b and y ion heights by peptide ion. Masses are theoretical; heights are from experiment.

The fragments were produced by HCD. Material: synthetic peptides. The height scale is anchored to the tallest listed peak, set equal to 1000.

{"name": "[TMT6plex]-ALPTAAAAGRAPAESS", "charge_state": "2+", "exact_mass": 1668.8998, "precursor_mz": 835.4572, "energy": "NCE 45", "ions": [[106.050, 10, "y1"], [193.082, 20, "y2"], [301.207, 1000, "b1"], [414.291, 290, "b2"], [490.214, 90, "y5"], [555.335, 20, "b10 2+"], [561.251, 30, "y6"], [612.392, 50, "b4"], [683.429, 80, "b5"], [739.420, 30, "b14 2+"], [754.466, 70, "b6"], [774.374, 20, "y8"], [825.503, 30, "b7"], [845.411, 20, "y9"], [896.540, 10, "b8"], [916.448, 20, "y10"], [987.485, 20, "y11"], [1058.522, 30, "y12"], [1159.570, 20, "y13"], [1256.623, 70, "y14"]]}

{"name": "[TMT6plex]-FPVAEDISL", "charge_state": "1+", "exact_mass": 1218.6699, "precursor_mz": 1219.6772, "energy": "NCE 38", "ions": [[219.134, 20, "y2"], [377.239, 1000, "b1"], [474.291, 240, "b2"], [573.360, 260, "b3"], [644.397, 170, "b4"], [773.440, 90, "b5"], [843.446, 10, "y8"], [888.466, 460, "b6"], [1001.551, 40, "b7"], [1088.583, 10, "b8"]]}

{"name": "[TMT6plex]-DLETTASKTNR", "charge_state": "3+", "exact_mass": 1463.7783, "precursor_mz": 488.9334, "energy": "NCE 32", "ions": [[175.119, 450, "y1"], [259.656, 50, "y4 2+"], [289.162, 50, "y2"], [303.172, 140, "y5 2+"], [338.690, 140, "y6 2+"], [345.197, 150, "b1"], [389.214, 130, "y7 2+"], [390.210, 460, "y3"], [439.738, 90, "y8 2+"], [458.281, 400, "b2"], [518.305, 340, "y4"], [560.801, 60, "y10 2+"], [587.324, 980, "b3"], [605.337, 1000, "y5"], [645.841, 110, "b10 2+"], [676.374, 710, "y6"], [688.371, 530, "b4"], [777.421, 330, "y7"], [789.419, 330, "b5"], [860.456, 230, "b6"], [878.469, 80, "y8"], [947.488, 100, "b7"]]}

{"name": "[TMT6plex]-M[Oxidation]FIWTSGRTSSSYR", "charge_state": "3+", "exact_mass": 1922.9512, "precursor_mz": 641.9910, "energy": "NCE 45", "ions": [[175.119, 1000, "y1"], [338.182, 100, "y2"], [377.206, 160, "b1"], [425.214, 80, "y3"], [428.717, 10, "y7 2+"], [457.228, 120, "y8 2+"], [500.744, 290, "y9 2+"], [512.246, 120, "y4"], [524.274, 130, "b2"], [599.278, 240, "y5"], [637.358, 70, "b3"], [644.307, 50, "y11 2+"], [700.326, 300, "y6"], [700.849, 50, "y12 2+"], [774.384, 80, "y13 2+"], [823.437, 20, "b4"], [1101.528, 20, "y10"]]}

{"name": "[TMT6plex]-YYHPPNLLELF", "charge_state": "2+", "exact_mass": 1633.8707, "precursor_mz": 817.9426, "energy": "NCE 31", "ions": [[166.086, 30, "y1"], [279.170, 30, "y2"], [393.234, 50, "b1"], [501.256, 200, "b6 2+"], [556.297, 150, "b2"], [557.798, 430, "b7 2+"], [614.340, 330, "b8 2+"], [678.861, 1000, "b9 2+"], [693.356, 720, "b3"], [735.403, 230, "b10 2+"], [790.409, 40, "b4"], [942.529, 190, "y8"], [1001.504, 30, "b6"], [1114.588, 30, "b7"], [1227.672, 30, "b8"], [1356.715, 30, "b9"]]}

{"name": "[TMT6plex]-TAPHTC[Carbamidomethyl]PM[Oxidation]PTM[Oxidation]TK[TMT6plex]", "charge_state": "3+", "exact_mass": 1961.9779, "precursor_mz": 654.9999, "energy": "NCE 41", "ions": [[318.687, 589, "b4 2+"], [331.218, 189, "b1"], [363.207, 22, "y4 2+"], [369.211, 400, "b5 2+"], [376.276, 355, "y1"], [402.255, 1000, "b2"], [411.733, 133, "y5 2+"], [449.226, 322, "b6 2+"], [477.323, 355, "y2"], [497.753, 156, "b7 2+"], [499.308, 267, "b3"], [571.270, 56, "b8 2+"], [624.359, 111, "y3"], [636.367, 355, "b4"], [725.406, 78, "y4"], [737.414, 122, "b5"], [822.459, 267, "y5"], [897.445, 111, "b6"]]}

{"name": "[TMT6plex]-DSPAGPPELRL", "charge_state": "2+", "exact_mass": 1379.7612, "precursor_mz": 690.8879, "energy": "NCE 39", "ions": [[288.203, 492, "y2"], [345.197, 1000, "b1"], [401.287, 667, "y3"], [432.229, 587, "b2"], [529.282, 32, "b3"], [600.319, 349, "b4"], [625.341, 159, "b10 2+"], [627.382, 48, "y5"], [657.341, 968, "b5"], [724.435, 111, "y6"], [754.393, 79, "b6"], [781.457, 111, "y7"], [852.494, 63, "y8"], [949.547, 286, "y9"], [980.489, 238, "b8"], [1036.579, 428, "y10"], [1093.573, 48, "b9"]]}

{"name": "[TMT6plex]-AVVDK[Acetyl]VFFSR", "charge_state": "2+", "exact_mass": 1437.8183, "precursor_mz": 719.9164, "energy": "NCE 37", "ions": [[175.119, 380, "y1"], [262.151, 90, "y2"], [301.207, 610, "b1"], [392.742, 240, "b5 2+"], [400.276, 470, "b2"], [409.219, 100, "y3"], [442.276, 90, "b6 2+"], [499.344, 220, "b3"], [515.810, 20, "b7 2+"], [556.288, 130, "y4"], [614.371, 680, "b4"], [655.356, 90, "y5"], [784.477, 620, "b5"], [825.462, 1000, "y6"], [883.545, 490, "b6"], [940.489, 200, "y7"], [1030.613, 190, "b7"], [1039.557, 300, "y8"], [1138.625, 310, "y9"], [1177.682, 40, "b8"]]}